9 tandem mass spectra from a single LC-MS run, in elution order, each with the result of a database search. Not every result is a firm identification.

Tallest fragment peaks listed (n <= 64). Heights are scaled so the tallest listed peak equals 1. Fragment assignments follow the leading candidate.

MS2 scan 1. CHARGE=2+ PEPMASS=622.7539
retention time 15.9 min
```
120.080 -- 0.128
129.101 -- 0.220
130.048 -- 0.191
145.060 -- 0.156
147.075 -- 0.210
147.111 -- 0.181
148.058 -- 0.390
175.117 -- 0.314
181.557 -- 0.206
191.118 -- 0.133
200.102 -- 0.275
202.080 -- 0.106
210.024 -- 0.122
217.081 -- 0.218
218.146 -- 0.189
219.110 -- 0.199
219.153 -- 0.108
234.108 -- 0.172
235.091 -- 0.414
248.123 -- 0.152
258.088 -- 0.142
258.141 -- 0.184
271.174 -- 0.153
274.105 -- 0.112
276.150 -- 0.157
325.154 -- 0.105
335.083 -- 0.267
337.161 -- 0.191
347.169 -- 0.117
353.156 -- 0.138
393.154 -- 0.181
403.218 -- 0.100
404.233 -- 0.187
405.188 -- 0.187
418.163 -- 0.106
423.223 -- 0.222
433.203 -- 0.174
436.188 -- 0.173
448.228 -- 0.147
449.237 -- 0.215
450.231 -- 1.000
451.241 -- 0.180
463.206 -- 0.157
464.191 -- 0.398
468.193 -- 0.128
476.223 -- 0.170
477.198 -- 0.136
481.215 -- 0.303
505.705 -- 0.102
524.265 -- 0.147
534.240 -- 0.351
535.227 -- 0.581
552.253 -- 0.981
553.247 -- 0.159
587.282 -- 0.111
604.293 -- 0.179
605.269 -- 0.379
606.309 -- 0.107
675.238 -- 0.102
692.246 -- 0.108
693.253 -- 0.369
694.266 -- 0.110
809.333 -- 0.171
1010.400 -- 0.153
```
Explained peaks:
- 148.058: y1+ +Q(+0.98)
- 235.091: y2+ +S
- 693.253: y7+
- 353.156: b3+ +QSH
- 481.215: b5+ +GA
- 552.253: b6+ +A
- 325.154: b7++ +P
- 809.333: b8+ +C(+57.02)
- 477.198: b10++ +SG
- 1010.400: b11+ +G
- 505.705: b11++
- 130.048: y1-H2O+
- 217.081: y2-H2O+
- 274.105: y3-H2O+
- 418.163: y5-H2O+
- 675.238: y7-H2O+
- 393.154: b4-NH3+
- 463.206: b5-H2O+
- 464.191: b5-NH3+
- 534.240: b6-H2O+
- 535.227: b6-NH3+
- 468.193: b10-H2O++
- 145.060: internal-SG
- 200.102: internal-GAA
- 202.080: internal-SGG
- 258.088: internal-PC(+57.02)
- 337.161: internal-HGAA
Proposed peptide: QSHGAAPC(+57.02)SGGSQ(+0.98)
Confidence: confident
Observed mass: 1243.493 Da

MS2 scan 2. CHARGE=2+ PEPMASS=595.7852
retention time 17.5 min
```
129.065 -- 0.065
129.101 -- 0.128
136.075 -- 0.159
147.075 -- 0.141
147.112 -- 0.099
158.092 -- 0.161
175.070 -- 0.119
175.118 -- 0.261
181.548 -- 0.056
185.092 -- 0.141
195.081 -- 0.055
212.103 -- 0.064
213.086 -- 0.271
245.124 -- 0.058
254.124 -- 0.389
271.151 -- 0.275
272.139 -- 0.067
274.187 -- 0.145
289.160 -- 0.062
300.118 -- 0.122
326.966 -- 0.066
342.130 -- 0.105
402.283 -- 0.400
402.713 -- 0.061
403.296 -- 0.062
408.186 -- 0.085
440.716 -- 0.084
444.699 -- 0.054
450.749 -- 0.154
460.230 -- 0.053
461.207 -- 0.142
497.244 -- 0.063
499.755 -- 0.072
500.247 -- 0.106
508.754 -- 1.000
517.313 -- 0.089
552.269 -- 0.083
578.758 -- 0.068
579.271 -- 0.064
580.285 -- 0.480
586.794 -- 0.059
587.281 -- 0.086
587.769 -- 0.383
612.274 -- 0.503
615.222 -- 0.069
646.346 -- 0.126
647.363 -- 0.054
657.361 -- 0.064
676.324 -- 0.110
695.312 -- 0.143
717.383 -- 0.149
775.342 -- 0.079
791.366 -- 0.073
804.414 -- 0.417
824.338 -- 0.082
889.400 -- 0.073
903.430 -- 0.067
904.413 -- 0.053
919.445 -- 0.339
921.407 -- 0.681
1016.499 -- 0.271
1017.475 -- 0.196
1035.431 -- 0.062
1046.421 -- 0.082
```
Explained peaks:
- 147.112: y1+ +K
- 402.283: y3+ +VR
- 517.313: y4+ +D
- 646.346: y5+ +E
- 717.383: y6+ +A
- 804.414: y7+ +S
- 402.713: y7++
- 919.445: y8+ +D
- 460.230: y8++
- 1016.499: y9+ +P
- 508.754: y9++
- 552.269: y10++ +S
- 175.070: b2+ +SS
- 129.101: y1-H2O+
- 499.755: y9-H2O++
- 500.247: y9-NH3++
- 147.075: a2+
- 587.281: precursor-NH3++
- 300.118: internal-SPD
- 615.222: internal-PDSAED
Proposed peptide: SSPDSAEDVRK
Confidence: confident
Observed mass: 1189.556 Da

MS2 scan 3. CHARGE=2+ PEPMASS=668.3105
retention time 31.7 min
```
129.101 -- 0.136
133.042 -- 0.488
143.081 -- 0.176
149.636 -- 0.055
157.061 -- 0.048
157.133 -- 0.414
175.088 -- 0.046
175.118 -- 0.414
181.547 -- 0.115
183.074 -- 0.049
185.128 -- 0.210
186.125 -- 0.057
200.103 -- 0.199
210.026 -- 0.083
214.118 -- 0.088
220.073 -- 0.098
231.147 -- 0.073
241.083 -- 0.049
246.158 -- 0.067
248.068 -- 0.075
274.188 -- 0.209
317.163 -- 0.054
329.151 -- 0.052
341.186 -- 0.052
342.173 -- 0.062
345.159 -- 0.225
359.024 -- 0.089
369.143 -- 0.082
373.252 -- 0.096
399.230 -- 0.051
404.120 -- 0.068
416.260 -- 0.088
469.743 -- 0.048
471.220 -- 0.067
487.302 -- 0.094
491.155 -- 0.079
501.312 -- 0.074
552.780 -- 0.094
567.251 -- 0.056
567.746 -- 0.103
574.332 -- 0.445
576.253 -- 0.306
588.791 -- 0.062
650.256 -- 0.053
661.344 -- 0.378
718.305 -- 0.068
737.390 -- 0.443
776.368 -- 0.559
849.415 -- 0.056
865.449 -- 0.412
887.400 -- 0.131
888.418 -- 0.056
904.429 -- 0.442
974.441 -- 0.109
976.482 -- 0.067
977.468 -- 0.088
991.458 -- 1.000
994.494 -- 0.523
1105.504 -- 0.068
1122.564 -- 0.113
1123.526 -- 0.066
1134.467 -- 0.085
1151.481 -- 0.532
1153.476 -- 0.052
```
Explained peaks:
- 175.118: y1+ +R
- 274.188: y2+ +V
- 373.252: y3+ +V
- 501.312: y4+ +Q
- 661.344: y5+ +C(+57.02)
- 776.368: y6+ +D
- 904.429: y7+ +Q
- 991.458: y8+ +S
- 1151.481: y9+ +C(+57.02)
- 576.253: y9++
- 185.128: b2+ +AL
- 345.159: b3+ +C(+57.02)
- 887.400: y7-NH3+
- 974.441: y8-NH3+
- 1134.467: y9-NH3+
- 567.251: y9-H2O++
- 567.746: y9-NH3++
- 157.133: a2+
- 317.163: a3+
- 220.073: internal-C(+57.02)S-CO
- 248.068: internal-C(+57.02)S
- 404.120: internal-QDC(+57.02)
- 491.155: internal-C(+57.02)SQD
- 133.042: imm C(cam)
Proposed peptide: ALC(+57.02)SQDC(+57.02)QVVR
Confidence: confident
Observed mass: 1334.606 Da

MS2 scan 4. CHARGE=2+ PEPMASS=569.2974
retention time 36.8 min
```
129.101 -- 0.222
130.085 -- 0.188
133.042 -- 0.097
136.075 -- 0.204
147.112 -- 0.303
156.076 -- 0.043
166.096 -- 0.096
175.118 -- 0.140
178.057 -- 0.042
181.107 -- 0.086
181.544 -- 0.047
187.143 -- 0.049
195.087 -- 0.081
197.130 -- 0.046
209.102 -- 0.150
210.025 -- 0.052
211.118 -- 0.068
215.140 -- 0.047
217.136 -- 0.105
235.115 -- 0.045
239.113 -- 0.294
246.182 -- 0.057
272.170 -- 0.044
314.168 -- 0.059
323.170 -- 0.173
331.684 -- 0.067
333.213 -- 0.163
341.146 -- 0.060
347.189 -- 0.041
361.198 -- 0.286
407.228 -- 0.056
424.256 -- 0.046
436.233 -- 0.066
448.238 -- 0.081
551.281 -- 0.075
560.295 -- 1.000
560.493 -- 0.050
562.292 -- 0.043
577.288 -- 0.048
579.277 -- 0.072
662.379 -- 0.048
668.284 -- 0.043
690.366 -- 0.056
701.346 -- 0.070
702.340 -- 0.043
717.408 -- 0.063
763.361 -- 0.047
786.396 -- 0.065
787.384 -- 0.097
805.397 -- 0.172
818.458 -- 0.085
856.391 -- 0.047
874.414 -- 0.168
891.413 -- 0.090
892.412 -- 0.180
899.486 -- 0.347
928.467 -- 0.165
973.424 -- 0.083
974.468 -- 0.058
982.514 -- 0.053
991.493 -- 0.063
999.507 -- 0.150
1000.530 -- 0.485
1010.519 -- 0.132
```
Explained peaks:
- 147.112: y1+ +K
- 246.182: y2+ +V
- 333.213: y3+ +S
- 448.238: y4+ +D
- 786.396: y7+ +N(-17.03)QI
- 899.486: y8+ +L
- 1000.530: y9+ +T
- 239.113: b2+ +HT
- 690.366: b6+
- 805.397: b7+ +D
- 892.412: b8+ +S
- 991.493: b9+ +V
- 129.101: y1-H2O+
- 130.085: y1-NH3+
- 982.514: y9-H2O+
- 787.384: b7-H2O+
- 874.414: b8-H2O+
- 974.468: b9-NH3+
- 211.118: a2+
- 560.295: precursor-H2O++
- 187.143: internal-TL-CO
- 197.130: internal-TL-H2O
- 215.140: internal-TL
Proposed peptide: HTLN(-17.03)QIDSVK
Confidence: possible
Other candidates: HTLNQ(-17.03)IDSVK [unlikely]
The peaks do not settle the modification site.
Observed mass: 1136.580 Da

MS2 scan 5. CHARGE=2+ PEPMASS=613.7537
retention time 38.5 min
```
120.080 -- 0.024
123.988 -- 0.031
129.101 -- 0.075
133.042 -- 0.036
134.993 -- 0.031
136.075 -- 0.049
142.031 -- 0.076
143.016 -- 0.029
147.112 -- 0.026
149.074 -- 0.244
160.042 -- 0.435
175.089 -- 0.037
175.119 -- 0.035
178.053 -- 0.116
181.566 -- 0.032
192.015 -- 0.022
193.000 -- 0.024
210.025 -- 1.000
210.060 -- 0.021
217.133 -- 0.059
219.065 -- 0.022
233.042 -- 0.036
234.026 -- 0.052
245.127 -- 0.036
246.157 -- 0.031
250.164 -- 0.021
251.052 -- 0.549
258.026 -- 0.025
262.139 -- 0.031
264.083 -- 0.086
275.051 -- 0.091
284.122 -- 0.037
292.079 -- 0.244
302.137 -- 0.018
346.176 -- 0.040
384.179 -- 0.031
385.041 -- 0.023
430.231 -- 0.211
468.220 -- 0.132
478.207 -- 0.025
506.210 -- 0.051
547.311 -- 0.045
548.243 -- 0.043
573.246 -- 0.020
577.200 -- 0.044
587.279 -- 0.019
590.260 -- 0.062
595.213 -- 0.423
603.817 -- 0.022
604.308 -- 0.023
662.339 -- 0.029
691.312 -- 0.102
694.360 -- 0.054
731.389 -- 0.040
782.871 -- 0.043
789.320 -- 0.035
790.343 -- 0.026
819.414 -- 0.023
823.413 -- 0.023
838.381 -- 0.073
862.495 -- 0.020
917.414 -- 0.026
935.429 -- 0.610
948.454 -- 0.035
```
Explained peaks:
- 147.112: y1+ +K
- 262.139: y2+ +D
- 430.231: y4+ +PA
- 590.260: y5+ +C(+57.02)
- 691.312: y6+ +T
- 838.381: y7+ +F
- 935.429: y8+ +P
- 468.220: y8++
- 548.243: y9++ +C(+57.02)
- 292.079: b2+ +MC(+57.02)
- 129.101: y1-H2O+
- 917.414: y8-H2O+
- 264.083: a2+
- 346.176: internal-PFT
- 506.210: internal-C(+57.02)PFT
- 120.080: imm F
- 133.042: imm C(cam)
Proposed peptide: MC(+57.02)PFTC(+57.02)PADK
Confidence: confident
Observed mass: 1225.493 Da

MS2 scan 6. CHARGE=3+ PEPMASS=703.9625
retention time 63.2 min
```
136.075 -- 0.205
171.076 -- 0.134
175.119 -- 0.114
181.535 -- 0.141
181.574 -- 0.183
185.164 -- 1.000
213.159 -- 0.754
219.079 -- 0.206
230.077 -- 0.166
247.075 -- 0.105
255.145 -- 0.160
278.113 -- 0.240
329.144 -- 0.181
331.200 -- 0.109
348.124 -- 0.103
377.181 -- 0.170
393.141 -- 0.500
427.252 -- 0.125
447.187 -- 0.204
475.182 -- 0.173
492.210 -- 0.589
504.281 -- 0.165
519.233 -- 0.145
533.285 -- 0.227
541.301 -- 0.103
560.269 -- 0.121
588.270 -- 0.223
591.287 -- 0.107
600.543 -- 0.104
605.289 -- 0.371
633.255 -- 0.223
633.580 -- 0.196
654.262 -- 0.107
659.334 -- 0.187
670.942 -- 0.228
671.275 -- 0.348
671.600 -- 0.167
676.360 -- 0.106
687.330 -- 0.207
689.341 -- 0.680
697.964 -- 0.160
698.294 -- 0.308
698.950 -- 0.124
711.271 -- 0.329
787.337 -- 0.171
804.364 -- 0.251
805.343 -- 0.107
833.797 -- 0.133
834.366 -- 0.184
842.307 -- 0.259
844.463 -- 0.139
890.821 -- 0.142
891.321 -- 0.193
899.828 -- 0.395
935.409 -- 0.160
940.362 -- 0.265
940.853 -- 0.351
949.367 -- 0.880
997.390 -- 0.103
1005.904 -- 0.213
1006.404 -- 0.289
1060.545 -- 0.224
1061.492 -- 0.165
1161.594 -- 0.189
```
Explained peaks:
- 175.119: y1+ +R
- 519.233: y4+ +SC(+57.02)P
- 689.341: y6+ +GL
- 842.307: y7+ +D(+37.96)
- 899.828: y15++
- 949.367: y16++ +V
- 1005.904: y17++ +L
- 670.942: y17+++
- 213.159: b2+ +VL
- 427.252: b4+ +VD
- 541.301: b5+ +N
- 255.145: y2-NH3+
- 833.797: y14-NH3++
- 890.821: y15-H2O++
- 891.321: y15-NH3++
- 940.362: y16-H2O++
- 940.853: y16-NH3++
- 997.390: y17-NH3++
- 687.330: b6-NH3+
- 185.164: a2+
- 697.964: precursor-H2O+++
- 698.294: precursor-NH3+++
- 230.077: internal-DN
- 278.113: internal-NY
- 329.144: internal-VDN
- 393.141: internal-DNY
- 492.210: internal-VDNY
- 136.075: imm Y
- 671.275: y17+++ isotope
- 1006.404: y17++ isotope
Proposed peptide: VLVDNYFC(+57.02)GAEDGLSC(+57.02)PR with a potassium ion in place of a proton (+37.956 Da) (unlocalised)
Confidence: probable
Observed mass: 2108.866 Da

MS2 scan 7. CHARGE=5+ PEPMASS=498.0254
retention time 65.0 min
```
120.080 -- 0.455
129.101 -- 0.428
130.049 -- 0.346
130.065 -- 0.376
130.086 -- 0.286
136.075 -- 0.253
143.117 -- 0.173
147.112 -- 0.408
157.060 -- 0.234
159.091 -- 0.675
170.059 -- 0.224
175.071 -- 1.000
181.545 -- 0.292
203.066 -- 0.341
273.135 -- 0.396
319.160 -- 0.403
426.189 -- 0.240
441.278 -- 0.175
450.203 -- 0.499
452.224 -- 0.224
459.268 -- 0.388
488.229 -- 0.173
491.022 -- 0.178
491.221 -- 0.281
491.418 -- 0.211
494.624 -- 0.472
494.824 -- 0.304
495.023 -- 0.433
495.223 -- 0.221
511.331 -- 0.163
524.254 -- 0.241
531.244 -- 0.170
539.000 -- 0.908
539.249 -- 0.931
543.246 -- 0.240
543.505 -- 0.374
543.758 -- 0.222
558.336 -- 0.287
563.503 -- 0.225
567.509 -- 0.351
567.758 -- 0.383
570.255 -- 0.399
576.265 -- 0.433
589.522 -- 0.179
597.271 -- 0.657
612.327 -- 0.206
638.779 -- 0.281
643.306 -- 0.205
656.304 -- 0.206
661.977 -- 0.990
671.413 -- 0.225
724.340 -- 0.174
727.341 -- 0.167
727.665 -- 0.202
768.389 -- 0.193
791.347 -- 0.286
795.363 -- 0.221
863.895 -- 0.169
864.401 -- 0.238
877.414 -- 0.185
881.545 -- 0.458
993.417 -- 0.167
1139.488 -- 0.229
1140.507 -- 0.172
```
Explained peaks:
- 147.112: y1+ +K
- 795.363: y6+
- 1139.488: y10+
- 570.255: y10++
- 656.304: y12++ +TA
- 203.066: b2+ +DS
- 129.101: y1-H2O+
- 130.086: y1-NH3+
- 597.271: y11-NH3++
- 488.229: b4-H2O+
- 175.071: a2+
- 120.080: imm F
- 136.075: imm Y
Proposed peptide: DSFRVFC(+57.02)NFTAGGETC(+57.02)LYPDK picked at isotope +2
Confidence: possible
Observed mass: 2485.091 Da (M+2 peak)

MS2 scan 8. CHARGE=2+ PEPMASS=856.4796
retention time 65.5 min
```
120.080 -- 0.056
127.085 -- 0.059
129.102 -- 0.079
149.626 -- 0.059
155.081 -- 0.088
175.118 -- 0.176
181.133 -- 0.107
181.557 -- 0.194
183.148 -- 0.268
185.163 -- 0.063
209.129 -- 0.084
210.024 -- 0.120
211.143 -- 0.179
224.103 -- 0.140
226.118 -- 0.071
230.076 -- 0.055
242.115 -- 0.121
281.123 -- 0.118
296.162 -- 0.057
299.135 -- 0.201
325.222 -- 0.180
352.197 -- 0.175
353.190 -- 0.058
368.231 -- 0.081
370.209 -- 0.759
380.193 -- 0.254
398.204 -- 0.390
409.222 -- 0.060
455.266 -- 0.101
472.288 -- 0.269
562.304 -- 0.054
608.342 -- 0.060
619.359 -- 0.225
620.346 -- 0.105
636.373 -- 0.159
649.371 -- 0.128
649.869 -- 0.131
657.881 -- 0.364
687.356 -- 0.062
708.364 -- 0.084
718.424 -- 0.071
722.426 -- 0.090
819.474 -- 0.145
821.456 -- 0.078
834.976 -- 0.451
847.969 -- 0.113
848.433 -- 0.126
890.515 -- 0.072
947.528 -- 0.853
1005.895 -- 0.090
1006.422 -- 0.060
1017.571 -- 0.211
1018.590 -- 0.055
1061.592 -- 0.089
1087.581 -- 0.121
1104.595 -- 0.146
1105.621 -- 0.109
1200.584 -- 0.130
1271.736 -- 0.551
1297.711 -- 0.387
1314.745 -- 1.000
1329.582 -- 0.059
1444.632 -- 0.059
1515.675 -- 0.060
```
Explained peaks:
- 175.118: y1+ +R
- 472.288: y4+ +PSL
- 619.359: y5+ +F
- 718.424: y6+ +V
- 819.474: y7+ +T
- 890.515: y8+ +A
- 947.528: y9+ +G
- 155.081: b2+ +GP
- 242.115: b3+ +S
- 299.135: b4+ +G
- 398.204: b5+ +V
- 608.342: b7+ +PL
- 821.456: b9+ +RG
- 620.346: b13++
- 455.266: y4-NH3+
- 224.103: b3-H2O+
- 281.123: b4-H2O+
- 380.193: b5-H2O+
- 127.085: a2+
- 370.209: a5+
- 120.080: imm F
Proposed peptide: GPSGVPLRGATVFPSLR picked at isotope +1
Confidence: probable
Observed mass: 1710.945 Da (M+1 peak)

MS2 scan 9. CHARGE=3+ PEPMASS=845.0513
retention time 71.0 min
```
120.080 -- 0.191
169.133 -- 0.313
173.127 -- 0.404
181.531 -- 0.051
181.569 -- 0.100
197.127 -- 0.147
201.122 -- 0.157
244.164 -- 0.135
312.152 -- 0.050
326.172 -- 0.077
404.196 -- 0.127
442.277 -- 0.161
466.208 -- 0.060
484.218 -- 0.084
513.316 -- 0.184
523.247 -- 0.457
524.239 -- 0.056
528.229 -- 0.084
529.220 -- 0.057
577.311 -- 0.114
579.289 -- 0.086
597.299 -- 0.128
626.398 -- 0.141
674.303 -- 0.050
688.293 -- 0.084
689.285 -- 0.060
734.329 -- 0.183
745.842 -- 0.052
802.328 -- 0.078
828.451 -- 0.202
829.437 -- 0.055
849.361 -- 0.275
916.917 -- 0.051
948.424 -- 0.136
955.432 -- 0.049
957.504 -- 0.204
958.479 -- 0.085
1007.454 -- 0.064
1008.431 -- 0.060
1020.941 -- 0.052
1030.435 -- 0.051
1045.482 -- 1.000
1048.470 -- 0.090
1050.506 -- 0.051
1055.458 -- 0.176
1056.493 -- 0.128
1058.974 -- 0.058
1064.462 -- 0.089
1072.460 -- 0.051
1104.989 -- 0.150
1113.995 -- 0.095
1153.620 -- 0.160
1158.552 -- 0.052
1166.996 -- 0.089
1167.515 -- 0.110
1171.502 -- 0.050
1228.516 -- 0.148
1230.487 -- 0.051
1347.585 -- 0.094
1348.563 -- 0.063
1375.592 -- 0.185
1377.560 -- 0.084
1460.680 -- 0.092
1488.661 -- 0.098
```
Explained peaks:
- 244.164: y2+ +PK
- 404.196: y3+ +C(+57.02)
- 734.329: y6+ +GC(+57.02)I
- 849.361: y7+ +D
- 948.424: y8+ +V
- 1045.482: y9+ +P
- 523.247: y9++
- 1158.552: y10+ +I
- 1058.974: y19++
- 1166.996: y21++ +SE
- 201.122: b2+ +SL
- 1171.502: b11+
- 1228.516: b12+ +G
- 1375.592: b13+ +F
- 1488.661: b14+ +I
- 466.208: y8-NH3++
- 173.127: a2+
- 1347.585: a13+
- 169.133: internal-PV-CO
- 197.127: internal-PV
- 312.152: internal-PVD
- 120.080: imm F
Proposed peptide: SLSEGDITC(+57.02)SVGFIPVDGC(+57.02)IC(+57.02)PK, carrying a sodium ion in place of a proton (+21.982 Da) at an undetermined site
Confidence: probable
Observed mass: 2532.132 Da

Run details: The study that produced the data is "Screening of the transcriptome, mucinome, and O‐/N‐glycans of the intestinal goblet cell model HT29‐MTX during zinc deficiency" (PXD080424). Species of origin: Homo sapiens. Protein digestion was performed with trypsin. The mass spectrometer used was Orbitrap Eclipse, with HCD as the fragmentation method.